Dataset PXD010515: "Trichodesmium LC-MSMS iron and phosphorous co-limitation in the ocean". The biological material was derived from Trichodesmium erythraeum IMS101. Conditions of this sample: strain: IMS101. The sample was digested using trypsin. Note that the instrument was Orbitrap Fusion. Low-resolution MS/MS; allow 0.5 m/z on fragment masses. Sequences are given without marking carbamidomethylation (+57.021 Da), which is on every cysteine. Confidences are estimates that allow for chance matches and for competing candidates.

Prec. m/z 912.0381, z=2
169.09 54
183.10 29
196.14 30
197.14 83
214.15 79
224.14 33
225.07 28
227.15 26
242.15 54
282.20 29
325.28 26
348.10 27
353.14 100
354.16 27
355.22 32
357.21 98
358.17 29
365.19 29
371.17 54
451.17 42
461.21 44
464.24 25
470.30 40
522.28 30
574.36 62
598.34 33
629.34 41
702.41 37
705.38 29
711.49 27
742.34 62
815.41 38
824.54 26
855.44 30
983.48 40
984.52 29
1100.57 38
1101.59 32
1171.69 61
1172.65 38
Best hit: QIEPAIAFELIQIPIK
Est. probability: 99%
PTMs: none
Precursor error: +0.7 ppm
Explained intensity: 50%
Backbone bonds with an ion: 9 of 15
Neutral mass: 1822.062 Da
Peak labels: a2 at 214.15; b2-H2O at 224.14; b2 at 242.15; b3-H2O at 353.14; y3 at 357.21; y3 M+1 at 358.17; b3 at 371.17; b4-NH3 at 451.17; y4 at 470.30; b5-NH3 at 522.28; y5 at 598.34; b7-H2O at 705.38; y6 at 711.49; y7 at 824.54; y9 at 1100.57; y9 M+1 at 1101.59; y10 at 1171.69; y10 M+1 at 1172.65